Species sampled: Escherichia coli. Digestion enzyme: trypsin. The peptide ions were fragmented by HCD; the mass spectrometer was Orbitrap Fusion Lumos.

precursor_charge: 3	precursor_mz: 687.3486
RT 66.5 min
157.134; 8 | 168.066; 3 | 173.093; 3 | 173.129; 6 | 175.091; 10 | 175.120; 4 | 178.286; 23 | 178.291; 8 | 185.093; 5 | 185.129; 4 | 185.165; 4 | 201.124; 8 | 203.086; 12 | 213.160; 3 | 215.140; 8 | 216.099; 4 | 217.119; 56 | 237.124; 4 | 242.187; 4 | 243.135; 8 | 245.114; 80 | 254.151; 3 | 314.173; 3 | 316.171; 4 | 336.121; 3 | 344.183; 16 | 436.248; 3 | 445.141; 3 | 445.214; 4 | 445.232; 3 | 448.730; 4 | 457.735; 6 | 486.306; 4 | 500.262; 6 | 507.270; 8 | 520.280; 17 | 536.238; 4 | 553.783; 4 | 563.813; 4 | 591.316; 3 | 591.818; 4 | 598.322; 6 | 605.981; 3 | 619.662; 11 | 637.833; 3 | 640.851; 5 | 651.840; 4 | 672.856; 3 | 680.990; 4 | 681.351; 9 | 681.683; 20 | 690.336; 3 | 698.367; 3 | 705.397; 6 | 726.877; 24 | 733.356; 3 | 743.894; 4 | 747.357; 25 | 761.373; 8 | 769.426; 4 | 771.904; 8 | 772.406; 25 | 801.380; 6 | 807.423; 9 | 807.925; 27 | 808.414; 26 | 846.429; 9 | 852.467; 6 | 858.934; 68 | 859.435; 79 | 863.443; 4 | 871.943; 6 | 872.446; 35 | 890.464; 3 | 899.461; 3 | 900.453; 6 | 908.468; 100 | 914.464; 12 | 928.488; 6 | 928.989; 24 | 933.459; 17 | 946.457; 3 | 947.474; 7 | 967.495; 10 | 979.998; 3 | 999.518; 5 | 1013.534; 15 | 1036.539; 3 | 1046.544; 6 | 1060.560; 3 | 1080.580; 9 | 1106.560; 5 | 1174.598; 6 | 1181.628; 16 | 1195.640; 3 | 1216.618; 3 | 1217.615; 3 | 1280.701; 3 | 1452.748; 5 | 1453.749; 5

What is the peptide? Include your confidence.
TE[Methyl]VTYGDVTLDFGKPFEK
Match confidence: 90%

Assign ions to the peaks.
173.13 = internal-VT-CO | 201.12 = internal-VT | 215.14 = internal-TL | 217.12 = a2 | 243.14 = internal-E[Methyl]V | 245.11 = b2 | 336.12 = internal-YGD | 344.18 = b3 | 445.23 = b4 | 520.28 = y4 | 591.32 = y10 2+ | 591.82 = y10 2+ iso1 | 605.98 = y16 3+ | 640.85 = y11 2+ | 681.35 = precursor-H2O 3+ | 681.68 = precursor-H2O 3+ iso1 | 698.37 = y12 2+ | 705.40 = y6 | 726.88 = y13 2+ | 808.41 = y14 2+ | 852.47 = y7 | 858.93 = y15 2+ | 859.44 = y15 2+ iso1 | 899.46 = y16-H2O 2+ | 908.47 = y16 2+ | 967.50 = y8 | 980.00 = y17 2+ | 1080.58 = y9 | 1181.63 = y10 | 1280.70 = y11 | 1452.75 = y13 | 1453.75 = y13 iso1